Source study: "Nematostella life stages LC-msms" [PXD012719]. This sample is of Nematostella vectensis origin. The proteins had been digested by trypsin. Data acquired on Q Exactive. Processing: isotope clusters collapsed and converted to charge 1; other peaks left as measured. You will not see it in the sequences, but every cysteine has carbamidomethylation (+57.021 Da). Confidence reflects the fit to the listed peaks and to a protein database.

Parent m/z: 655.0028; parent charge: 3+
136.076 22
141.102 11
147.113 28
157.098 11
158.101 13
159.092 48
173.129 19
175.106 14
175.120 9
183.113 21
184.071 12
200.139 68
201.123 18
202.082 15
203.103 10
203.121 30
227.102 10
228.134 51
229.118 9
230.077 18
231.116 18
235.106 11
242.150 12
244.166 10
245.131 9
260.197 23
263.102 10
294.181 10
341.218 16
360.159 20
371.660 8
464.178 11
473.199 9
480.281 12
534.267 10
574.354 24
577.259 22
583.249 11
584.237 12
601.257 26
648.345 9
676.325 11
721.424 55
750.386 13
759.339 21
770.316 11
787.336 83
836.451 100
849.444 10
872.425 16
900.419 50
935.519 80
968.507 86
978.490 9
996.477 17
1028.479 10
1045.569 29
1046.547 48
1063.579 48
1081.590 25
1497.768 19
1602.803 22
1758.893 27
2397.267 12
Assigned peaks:
y1 +K: 147.11
y2 +I: 260.20
y4++ +NI: 244.17
y5 +S: 574.35
y6 +F: 721.42
y7 +D: 836.45
y8 +V: 935.52
y9 +Q: 1063.58
b2 +ND: 230.08
b4 +DK: 473.20
b5 +Q: 601.26
b6 +W: 787.34
b7 +L: 900.42
b8 +Q: 1028.48
y9-H2O: 1045.57
y9-NH3: 1046.55
b5-H2O: 583.25
b5-NH3: 584.24
b6-NH3: 770.32
a2: 202.08
a6: 759.34
a7: 872.43
QV-CO internal: 200.14
QV internal: 228.13
FS internal: 235.11
LQ internal: 242.15
DF internal: 263.10
LQV internal: 341.22
DFSN internal: 464.18
immonium W: 159.09
What it could be:
1. NDDKQWLQVDFSNIIK, probability 0.99
Formula: C88H135N23O28; Error: +1.0 ppm; Explained intensity: 62%; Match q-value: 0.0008; Protein match: Uncharacterized protein (NEMVEDRAFT_v1g247592, A7SV43); Protein's organism: Nematostella vectensis; Observed mass: 1961.987 Da; Cleavage: one end was not made by the enzyme